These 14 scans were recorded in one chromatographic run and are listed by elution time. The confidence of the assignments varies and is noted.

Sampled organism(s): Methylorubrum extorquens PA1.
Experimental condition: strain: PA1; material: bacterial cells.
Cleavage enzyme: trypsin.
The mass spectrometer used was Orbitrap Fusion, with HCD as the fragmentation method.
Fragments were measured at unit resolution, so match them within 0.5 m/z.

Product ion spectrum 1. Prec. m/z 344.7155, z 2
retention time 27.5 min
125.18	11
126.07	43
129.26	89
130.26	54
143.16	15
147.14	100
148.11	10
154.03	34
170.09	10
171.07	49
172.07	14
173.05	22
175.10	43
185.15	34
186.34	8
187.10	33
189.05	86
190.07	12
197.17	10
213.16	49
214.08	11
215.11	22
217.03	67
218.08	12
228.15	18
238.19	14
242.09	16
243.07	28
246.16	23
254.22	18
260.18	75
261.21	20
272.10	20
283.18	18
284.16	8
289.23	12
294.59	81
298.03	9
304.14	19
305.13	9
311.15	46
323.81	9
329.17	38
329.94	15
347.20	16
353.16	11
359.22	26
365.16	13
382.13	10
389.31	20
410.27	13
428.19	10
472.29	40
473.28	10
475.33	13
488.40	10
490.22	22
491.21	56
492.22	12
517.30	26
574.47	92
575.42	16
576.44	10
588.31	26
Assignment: ITGLTAL [40%]
Ion assignments:
125.18	11 n/a
126.07	43 n/a
129.26	89 n/a
130.26	54 n/a
143.16	15 n/a
147.14	100 n/a
148.11	10 n/a
154.03	34 n/a
170.09	10 n/a
171.07	49 n/a
172.07	14 n/a
173.05	22 n/a
175.10	43 n/a
185.15	34 y2-H2O
186.34	8 n/a
187.10	33 a2
189.05	86 n/a
190.07	12 n/a
197.17	10 b2-H2O
213.16	49 n/a
214.08	11 n/a
215.11	22 b2
217.03	67 n/a
218.08	12 n/a
228.15	18 n/a
238.19	14 n/a
242.09	16 n/a
243.07	28 n/a
246.16	23 n/a
254.22	18 b3-H2O
260.18	75 n/a
261.21	20 n/a
272.10	20 b3
283.18	18 n/a
284.16	8 n/a
289.23	12 n/a
294.59	81 n/a
298.03	9 n/a
304.14	19 y3
305.13	9 n/a
311.15	46 n/a
323.81	9 n/a
329.17	38 n/a
329.94	15 n/a
347.20	16 n/a
353.16	11 n/a
359.22	26 n/a
365.16	13 n/a
382.13	10 n/a
389.31	20 n/a
410.27	13 n/a
428.19	10 n/a
472.29	40 n/a
473.28	10 n/a
475.33	13 n/a
488.40	10 n/a
490.22	22 n/a
491.21	56 n/a
492.22	12 n/a
517.30	26 n/a
574.47	92 n/a
575.42	16 n/a
576.44	10 n/a
588.31	26 n/a

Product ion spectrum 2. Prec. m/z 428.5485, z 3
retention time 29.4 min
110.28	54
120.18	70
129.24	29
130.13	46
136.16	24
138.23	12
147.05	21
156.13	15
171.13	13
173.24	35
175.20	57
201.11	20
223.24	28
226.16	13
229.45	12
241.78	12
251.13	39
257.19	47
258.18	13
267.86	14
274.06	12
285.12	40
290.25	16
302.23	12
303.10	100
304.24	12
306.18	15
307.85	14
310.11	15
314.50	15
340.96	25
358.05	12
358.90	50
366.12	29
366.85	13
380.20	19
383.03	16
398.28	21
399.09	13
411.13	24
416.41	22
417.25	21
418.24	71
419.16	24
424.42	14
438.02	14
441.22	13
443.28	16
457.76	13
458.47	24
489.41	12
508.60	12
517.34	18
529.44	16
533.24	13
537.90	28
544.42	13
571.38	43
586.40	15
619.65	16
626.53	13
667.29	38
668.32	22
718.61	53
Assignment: no reliable match

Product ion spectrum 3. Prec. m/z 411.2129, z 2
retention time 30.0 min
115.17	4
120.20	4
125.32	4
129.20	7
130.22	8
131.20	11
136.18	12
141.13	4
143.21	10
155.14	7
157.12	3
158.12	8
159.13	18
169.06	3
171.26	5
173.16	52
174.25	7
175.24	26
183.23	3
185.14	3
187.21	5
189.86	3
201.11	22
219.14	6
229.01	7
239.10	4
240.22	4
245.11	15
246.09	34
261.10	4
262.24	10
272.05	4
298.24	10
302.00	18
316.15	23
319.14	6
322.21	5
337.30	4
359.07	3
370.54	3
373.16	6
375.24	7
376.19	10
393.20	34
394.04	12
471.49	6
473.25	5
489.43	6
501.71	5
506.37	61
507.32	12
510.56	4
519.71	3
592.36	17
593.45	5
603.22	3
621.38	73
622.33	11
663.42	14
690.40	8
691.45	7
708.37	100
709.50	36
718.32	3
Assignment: ISDLMSR [98%]
Ion assignments:
115.17	4 n/a
120.20	4 n/a
125.32	4 n/a
129.20	7 n/a
130.22	8 n/a
131.20	11 n/a
136.18	12 n/a
141.13	4 n/a
143.21	10 n/a
155.14	7 n/a
157.12	3 y1-H2O
158.12	8 y1-NH3
159.13	18 n/a
169.06	3 n/a
171.26	5 n/a
173.16	52 a2
174.25	7 n/a
175.24	26 y1
183.23	3 b2-H2O
185.14	3 n/a
187.21	5 n/a
189.86	3 n/a
201.11	22 b2
219.14	6 n/a
229.01	7 n/a
239.10	4 n/a
240.22	4 n/a
245.11	15 n/a
246.09	34 n/a
261.10	4 n/a
262.24	10 y2
272.05	4 n/a
298.24	10 b3-H2O
302.00	18 n/a
316.15	23 b3
319.14	6 n/a
322.21	5 n/a
337.30	4 n/a
359.07	3 n/a
370.54	3 n/a
373.16	6 n/a
375.24	7 y3-H2O
376.19	10 y3-NH3
393.20	34 y3
394.04	12 y3 isotope
471.49	6 n/a
473.25	5 n/a
489.43	6 n/a
501.71	5 n/a
506.37	61 y4
507.32	12 y4 isotope
510.56	4 n/a
519.71	3 n/a
592.36	17 n/a
593.45	5 n/a
603.22	3 n/a
621.38	73 y5
622.33	11 y5 isotope
663.42	14 n/a
690.40	8 y6-H2O
691.45	7 n/a
708.37	100 y6
709.50	36 y6 isotope
718.32	3 n/a

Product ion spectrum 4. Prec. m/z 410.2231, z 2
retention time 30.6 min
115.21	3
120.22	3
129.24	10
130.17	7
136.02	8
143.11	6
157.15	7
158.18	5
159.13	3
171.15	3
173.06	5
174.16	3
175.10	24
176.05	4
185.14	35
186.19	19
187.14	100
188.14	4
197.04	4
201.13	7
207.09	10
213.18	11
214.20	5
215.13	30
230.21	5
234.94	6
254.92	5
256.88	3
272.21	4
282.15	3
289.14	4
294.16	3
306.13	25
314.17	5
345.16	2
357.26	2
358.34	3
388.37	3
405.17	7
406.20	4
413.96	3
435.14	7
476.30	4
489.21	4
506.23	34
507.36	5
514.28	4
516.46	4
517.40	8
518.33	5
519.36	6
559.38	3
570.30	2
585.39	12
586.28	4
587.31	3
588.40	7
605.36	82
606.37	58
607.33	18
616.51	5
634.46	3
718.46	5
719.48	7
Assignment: TLVAEMR [98%]
Ion assignments:
115.21	3 n/a
120.22	3 n/a
129.24	10 n/a
130.17	7 n/a
136.02	8 n/a
143.11	6 n/a
157.15	7 n/a
158.18	5 n/a
159.13	3 n/a
171.15	3 n/a
173.06	5 n/a
174.16	3 n/a
175.10	24 y1
176.05	4 n/a
185.14	35 n/a
186.19	19 n/a
187.14	100 a2
188.14	4 n/a
197.04	4 b2-H2O
201.13	7 n/a
207.09	10 n/a
213.18	11 n/a
214.20	5 n/a
215.13	30 b2
230.21	5 n/a
234.94	6 n/a
254.92	5 n/a
256.88	3 n/a
272.21	4 n/a
282.15	3 n/a
289.14	4 y2-NH3
294.16	3 n/a
306.13	25 y2
314.17	5 b3
345.16	2 n/a
357.26	2 a4
358.34	3 n/a
388.37	3 n/a
405.17	7 n/a
406.20	4 n/a
413.96	3 n/a
435.14	7 y3
476.30	4 n/a
489.21	4 y4-NH3
506.23	34 y4
507.36	5 y4 isotope
514.28	4 b5
516.46	4 n/a
517.40	8 n/a
518.33	5 n/a
519.36	6 n/a
559.38	3 n/a
570.30	2 n/a
585.39	12 n/a
586.28	4 n/a
587.31	3 n/a
588.40	7 n/a
605.36	82 y5
606.37	58 n/a
607.33	18 n/a
616.51	5 n/a
634.46	3 n/a
718.46	5 y6
719.48	7 n/a

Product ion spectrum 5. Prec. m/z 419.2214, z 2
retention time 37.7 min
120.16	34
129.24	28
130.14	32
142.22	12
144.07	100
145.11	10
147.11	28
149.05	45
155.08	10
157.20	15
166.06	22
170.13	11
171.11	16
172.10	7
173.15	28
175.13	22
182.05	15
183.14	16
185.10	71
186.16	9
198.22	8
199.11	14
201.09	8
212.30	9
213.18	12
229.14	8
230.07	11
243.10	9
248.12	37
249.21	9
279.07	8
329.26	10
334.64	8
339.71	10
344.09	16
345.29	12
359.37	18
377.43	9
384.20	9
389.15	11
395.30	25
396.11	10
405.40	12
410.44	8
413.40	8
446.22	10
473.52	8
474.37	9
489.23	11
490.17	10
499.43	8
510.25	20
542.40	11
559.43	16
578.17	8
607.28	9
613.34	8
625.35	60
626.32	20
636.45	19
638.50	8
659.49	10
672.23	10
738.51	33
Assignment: VLDDFTK [98%]
Ion assignments:
120.16	34 imm F
129.24	28 n/a
130.14	32 y1-NH3
142.22	12 n/a
144.07	100 n/a
145.11	10 n/a
147.11	28 y1
149.05	45 n/a
155.08	10 n/a
157.20	15 n/a
166.06	22 n/a
170.13	11 n/a
171.11	16 n/a
172.10	7 n/a
173.15	28 n/a
175.13	22 n/a
182.05	15 n/a
183.14	16 n/a
185.10	71 a2
186.16	9 n/a
198.22	8 n/a
199.11	14 n/a
201.09	8 n/a
212.30	9 n/a
213.18	12 b2
229.14	8 n/a
230.07	11 n/a
243.10	9 n/a
248.12	37 y2
249.21	9 n/a
279.07	8 n/a
329.26	10 n/a
334.64	8 n/a
339.71	10 n/a
344.09	16 n/a
345.29	12 n/a
359.37	18 n/a
377.43	9 n/a
384.20	9 n/a
389.15	11 n/a
395.30	25 y3
396.11	10 n/a
405.40	12 n/a
410.44	8 precursor-H2O(2+)
413.40	8 n/a
446.22	10 n/a
473.52	8 n/a
474.37	9 n/a
489.23	11 n/a
490.17	10 n/a
499.43	8 n/a
510.25	20 y4
542.40	11 n/a
559.43	16 n/a
578.17	8 n/a
607.28	9 y5-H2O
613.34	8 n/a
625.35	60 y5
626.32	20 y5 isotope
636.45	19 n/a
638.50	8 n/a
659.49	10 n/a
672.23	10 n/a
738.51	33 y6

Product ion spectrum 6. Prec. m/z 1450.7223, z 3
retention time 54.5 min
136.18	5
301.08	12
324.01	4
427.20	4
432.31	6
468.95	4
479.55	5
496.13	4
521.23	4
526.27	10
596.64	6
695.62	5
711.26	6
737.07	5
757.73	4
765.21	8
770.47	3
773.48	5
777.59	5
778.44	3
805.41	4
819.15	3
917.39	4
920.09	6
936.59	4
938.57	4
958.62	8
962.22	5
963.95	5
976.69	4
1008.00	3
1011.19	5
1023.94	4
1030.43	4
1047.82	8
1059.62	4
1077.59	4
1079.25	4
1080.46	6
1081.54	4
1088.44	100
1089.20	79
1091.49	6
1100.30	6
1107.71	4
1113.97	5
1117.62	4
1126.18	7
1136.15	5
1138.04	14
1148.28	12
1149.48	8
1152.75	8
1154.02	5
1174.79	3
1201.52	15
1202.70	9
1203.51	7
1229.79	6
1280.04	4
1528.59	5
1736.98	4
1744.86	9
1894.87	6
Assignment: no peptide assigned

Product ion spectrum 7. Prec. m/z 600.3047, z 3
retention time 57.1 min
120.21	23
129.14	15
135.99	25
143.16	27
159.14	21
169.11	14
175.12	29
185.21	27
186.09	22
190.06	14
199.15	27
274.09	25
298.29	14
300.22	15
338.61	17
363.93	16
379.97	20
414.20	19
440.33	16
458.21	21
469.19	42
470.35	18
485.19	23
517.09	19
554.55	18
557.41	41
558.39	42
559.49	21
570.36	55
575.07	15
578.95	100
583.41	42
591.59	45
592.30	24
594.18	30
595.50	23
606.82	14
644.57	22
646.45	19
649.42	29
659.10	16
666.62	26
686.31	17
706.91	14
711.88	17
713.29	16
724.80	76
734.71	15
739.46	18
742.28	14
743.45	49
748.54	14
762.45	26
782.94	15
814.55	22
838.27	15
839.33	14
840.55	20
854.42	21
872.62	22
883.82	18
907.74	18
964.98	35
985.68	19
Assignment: QGKDALEAAQHATRM[Oxidation]R [60%]; or TGRVRC[Carbamidomethyl]PSTQPGTPER [10%]
Another sequence also explains some of the peaks.
Ion assignments, assuming the first:
120.21	23 n/a
129.14	15 n/a
135.99	25 n/a
143.16	27 n/a
159.14	21 n/a
169.11	14 b2-NH3
175.12	29 y1
185.21	27 n/a
186.09	22 n/a
190.06	14 n/a
199.15	27 n/a
274.09	25 n/a
298.29	14 n/a
300.22	15 n/a
338.61	17 n/a
363.93	16 n/a
379.97	20 n/a
414.20	19 n/a
440.33	16 n/a
458.21	21 n/a
469.19	42 n/a
470.35	18 n/a
485.19	23 n/a
517.09	19 n/a
554.55	18 n/a
557.41	41 n/a
558.39	42 n/a
559.49	21 n/a
570.36	55 n/a
575.07	15 n/a
578.95	100 n/a
583.41	42 n/a
591.59	45 n/a
592.30	24 n/a
594.18	30 y10(2+)
595.50	23 n/a
606.82	14 n/a
644.57	22 n/a
646.45	19 n/a
649.42	29 n/a
659.10	16 n/a
666.62	26 n/a
686.31	17 y12(2+)
706.91	14 n/a
711.88	17 n/a
713.29	16 n/a
724.80	76 n/a
734.71	15 n/a
739.46	18 b14(2+)
742.28	14 b7
743.45	49 y13(2+)
748.54	14 n/a
762.45	26 n/a
782.94	15 n/a
814.55	22 n/a
838.27	15 n/a
839.33	14 n/a
840.55	20 n/a
854.42	21 n/a
872.62	22 n/a
883.82	18 n/a
907.74	18 n/a
964.98	35 n/a
985.68	19 n/a

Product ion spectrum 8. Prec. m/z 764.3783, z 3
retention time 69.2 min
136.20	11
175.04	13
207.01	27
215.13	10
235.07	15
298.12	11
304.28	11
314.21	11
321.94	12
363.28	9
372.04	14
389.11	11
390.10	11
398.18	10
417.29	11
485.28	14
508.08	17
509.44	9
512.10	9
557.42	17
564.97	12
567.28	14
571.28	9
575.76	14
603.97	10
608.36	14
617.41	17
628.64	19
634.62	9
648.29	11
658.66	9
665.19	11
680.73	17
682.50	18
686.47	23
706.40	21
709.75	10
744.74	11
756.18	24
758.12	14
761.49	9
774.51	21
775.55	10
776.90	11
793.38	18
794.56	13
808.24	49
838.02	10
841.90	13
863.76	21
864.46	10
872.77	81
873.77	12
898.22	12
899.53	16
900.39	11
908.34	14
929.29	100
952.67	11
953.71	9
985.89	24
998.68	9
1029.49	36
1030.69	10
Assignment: SFSLIETGEALERGDEPSPTR [98%]
Ion assignments:
136.20	11 n/a
175.04	13 y1
207.01	27 n/a
215.13	10 n/a
235.07	15 b2
298.12	11 n/a
304.28	11 b3-H2O
314.21	11 n/a
321.94	12 n/a
363.28	9 n/a
372.04	14 n/a
389.11	11 n/a
390.10	11 n/a
398.18	10 n/a
417.29	11 b4-H2O
485.28	14 n/a
508.08	17 y9(2+)
509.44	9 n/a
512.10	9 n/a
557.42	17 y5
564.97	12 n/a
567.28	14 n/a
571.28	9 n/a
575.76	14 n/a
603.97	10 n/a
608.36	14 n/a
617.41	17 n/a
628.64	19 n/a
634.62	9 n/a
648.29	11 n/a
658.66	9 n/a
665.19	11 n/a
680.73	17 n/a
682.50	18 n/a
686.47	23 y6
706.40	21 n/a
709.75	10 n/a
744.74	11 n/a
756.18	24 n/a
758.12	14 n/a
761.49	9 n/a
774.51	21 n/a
775.55	10 n/a
776.90	11 n/a
793.38	18 n/a
794.56	13 n/a
808.24	49 y15(2+)
838.02	10 n/a
841.90	13 n/a
863.76	21 n/a
864.46	10 n/a
872.77	81 y16(2+)
873.77	12 n/a
898.22	12 n/a
899.53	16 n/a
900.39	11 n/a
908.34	14 n/a
929.29	100 y17(2+)
952.67	11 n/a
953.71	9 n/a
985.89	24 y18(2+)
998.68	9 n/a
1029.49	36 y19(2+)
1030.69	10 n/a

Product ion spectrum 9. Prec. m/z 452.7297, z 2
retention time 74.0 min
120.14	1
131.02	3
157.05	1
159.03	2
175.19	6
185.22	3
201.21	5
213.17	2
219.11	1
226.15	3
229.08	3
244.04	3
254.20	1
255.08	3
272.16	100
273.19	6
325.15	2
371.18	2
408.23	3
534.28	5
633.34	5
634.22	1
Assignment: no peptide assigned

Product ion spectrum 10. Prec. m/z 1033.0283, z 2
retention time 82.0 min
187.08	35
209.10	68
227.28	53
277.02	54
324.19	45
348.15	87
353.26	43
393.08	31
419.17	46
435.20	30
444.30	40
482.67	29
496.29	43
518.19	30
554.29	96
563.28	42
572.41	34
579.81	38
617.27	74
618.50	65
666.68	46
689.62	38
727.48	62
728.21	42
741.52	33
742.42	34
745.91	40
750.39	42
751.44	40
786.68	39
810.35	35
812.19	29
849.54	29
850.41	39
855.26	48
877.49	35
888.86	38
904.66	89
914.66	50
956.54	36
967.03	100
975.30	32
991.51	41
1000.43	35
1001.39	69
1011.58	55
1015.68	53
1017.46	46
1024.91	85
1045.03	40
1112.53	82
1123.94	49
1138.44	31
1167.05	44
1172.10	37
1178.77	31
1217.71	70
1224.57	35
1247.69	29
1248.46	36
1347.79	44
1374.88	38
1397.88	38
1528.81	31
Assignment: unidentified

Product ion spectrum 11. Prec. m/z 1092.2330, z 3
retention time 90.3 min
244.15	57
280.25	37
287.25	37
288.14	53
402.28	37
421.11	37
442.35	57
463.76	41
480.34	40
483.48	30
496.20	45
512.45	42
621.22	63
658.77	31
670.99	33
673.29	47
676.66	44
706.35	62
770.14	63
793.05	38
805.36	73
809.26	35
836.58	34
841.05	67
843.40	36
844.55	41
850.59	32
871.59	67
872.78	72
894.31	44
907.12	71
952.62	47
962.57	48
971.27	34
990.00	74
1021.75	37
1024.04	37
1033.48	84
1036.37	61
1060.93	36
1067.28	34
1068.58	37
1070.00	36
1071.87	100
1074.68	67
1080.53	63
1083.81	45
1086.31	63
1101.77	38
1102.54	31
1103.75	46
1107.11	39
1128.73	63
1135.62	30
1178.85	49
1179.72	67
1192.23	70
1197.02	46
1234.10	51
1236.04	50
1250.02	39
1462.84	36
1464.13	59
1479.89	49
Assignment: no confident match

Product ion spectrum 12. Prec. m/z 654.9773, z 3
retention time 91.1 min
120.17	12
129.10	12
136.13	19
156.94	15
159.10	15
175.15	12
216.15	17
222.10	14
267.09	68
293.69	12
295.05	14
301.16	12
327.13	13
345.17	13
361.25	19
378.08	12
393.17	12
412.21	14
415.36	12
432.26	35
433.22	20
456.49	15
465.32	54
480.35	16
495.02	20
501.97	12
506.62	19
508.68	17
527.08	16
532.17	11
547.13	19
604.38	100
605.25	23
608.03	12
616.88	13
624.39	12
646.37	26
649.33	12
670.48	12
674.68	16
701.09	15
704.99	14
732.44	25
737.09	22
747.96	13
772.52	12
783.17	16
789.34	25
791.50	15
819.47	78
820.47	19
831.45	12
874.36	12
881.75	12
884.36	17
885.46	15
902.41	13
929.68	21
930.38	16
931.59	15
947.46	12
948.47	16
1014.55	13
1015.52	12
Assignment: none found

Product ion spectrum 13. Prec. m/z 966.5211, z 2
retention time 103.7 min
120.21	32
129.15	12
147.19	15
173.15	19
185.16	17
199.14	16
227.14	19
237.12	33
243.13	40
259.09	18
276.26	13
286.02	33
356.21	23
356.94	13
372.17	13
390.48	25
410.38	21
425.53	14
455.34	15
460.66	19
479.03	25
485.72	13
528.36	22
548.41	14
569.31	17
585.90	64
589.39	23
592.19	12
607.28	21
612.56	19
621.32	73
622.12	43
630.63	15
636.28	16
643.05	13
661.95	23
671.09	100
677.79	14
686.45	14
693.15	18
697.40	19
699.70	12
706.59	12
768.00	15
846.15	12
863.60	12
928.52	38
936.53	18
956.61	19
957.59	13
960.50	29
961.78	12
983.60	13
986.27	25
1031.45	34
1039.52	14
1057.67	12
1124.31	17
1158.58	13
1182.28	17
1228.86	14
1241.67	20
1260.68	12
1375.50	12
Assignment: IAAKEGDSLAVDAVILEFA [70%]
Ion assignments:
120.21	32 imm F
129.15	12 n/a
147.19	15 n/a
173.15	19 n/a
185.16	17 b2
199.14	16 n/a
227.14	19 n/a
237.12	33 y2
243.13	40 n/a
259.09	18 n/a
276.26	13 n/a
286.02	33 n/a
356.21	23 a4
356.94	13 n/a
372.17	13 n/a
390.48	25 n/a
410.38	21 n/a
425.53	14 n/a
455.34	15 n/a
460.66	19 n/a
479.03	25 y4 or b10(2+)
485.72	13 n/a
528.36	22 n/a
548.41	14 n/a
569.31	17 n/a
585.90	64 b12(2+)
589.39	23 n/a
592.19	12 y5
607.28	21 n/a
612.56	19 n/a
621.32	73 b13(2+)
622.12	43 n/a
630.63	15 n/a
636.28	16 n/a
643.05	13 n/a
661.95	23 n/a
671.09	100 b14(2+)
677.79	14 n/a
686.45	14 n/a
693.15	18 n/a
697.40	19 n/a
699.70	12 n/a
706.59	12 n/a
768.00	15 n/a
846.15	12 n/a
863.60	12 n/a
928.52	38 n/a
936.53	18 n/a
956.61	19 b10
957.59	13 n/a
960.50	29 n/a
961.78	12 n/a
983.60	13 n/a
986.27	25 n/a
1031.45	34 n/a
1039.52	14 n/a
1057.67	12 n/a
1124.31	17 n/a
1158.58	13 n/a
1182.28	17 n/a
1228.86	14 n/a
1241.67	20 b13
1260.68	12 n/a
1375.50	12 n/a

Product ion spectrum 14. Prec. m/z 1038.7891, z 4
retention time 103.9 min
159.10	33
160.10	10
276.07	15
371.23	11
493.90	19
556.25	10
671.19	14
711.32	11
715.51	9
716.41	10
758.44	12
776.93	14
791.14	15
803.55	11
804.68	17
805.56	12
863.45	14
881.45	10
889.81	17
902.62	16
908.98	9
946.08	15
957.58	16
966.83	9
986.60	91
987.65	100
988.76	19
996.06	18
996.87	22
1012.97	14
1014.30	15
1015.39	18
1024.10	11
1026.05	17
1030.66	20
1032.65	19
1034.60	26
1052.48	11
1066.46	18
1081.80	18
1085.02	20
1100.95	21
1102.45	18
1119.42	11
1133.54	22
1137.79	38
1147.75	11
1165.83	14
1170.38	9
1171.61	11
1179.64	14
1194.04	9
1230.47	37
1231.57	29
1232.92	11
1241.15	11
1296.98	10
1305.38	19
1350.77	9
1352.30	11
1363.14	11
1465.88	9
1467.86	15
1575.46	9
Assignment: unknown